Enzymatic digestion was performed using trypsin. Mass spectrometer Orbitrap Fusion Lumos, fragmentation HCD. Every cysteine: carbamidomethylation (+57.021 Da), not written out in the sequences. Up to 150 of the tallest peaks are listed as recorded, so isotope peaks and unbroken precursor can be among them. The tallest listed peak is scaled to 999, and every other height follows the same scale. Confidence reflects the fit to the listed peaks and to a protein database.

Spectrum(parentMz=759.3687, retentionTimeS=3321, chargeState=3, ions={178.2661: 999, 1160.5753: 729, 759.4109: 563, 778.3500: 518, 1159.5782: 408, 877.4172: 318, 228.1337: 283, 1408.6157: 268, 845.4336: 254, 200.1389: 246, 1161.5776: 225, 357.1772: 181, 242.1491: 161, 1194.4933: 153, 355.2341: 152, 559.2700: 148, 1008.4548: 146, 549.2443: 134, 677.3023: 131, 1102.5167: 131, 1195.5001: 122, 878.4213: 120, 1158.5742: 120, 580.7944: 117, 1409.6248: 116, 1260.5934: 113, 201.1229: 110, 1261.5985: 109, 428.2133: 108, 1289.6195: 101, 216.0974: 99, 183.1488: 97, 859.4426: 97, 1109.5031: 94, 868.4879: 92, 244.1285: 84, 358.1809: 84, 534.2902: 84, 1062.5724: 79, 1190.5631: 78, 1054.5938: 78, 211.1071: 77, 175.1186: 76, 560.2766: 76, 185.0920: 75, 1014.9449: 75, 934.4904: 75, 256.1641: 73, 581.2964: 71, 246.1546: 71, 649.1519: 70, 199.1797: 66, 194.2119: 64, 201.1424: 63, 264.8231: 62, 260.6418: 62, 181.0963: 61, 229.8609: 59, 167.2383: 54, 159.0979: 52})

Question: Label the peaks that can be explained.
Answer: y1 +R = 175.1186; y2 +A = 246.1546; y4 +CE(me) = 549.2443; y5 +Q = 677.3023; y6 +T = 778.3500; y7 +V = 877.4172; y8 +M = 1008.4548; y9 +T = 1109.5031; y12 +PSD = 1408.6157; b3 +GAL = 242.1491; b4 +I = 355.2341; b9 = 868.4879; y7 isotope = 878.4213; y12 isotope = 1409.6248

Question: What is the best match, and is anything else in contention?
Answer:
1. GALILSNAQPSDTMVTQCE(me)AR (confidence 90%)

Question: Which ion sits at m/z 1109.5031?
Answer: That's y9 at m/z 1109.5031, in other words the last 9 residues (TMVTQCEAR), charge 1+.

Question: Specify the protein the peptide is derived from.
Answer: Neural cell adhesion molecule L1 (L1CAM, A9CB47, Papio anubis), residues 454 to 474.

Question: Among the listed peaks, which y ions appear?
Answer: y1, y2, y4, y5, y6, y7, y8, y9 and y12.

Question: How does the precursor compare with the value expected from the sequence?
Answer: With a calculated m/z of 759.3718, the error comes to -4.1 ppm.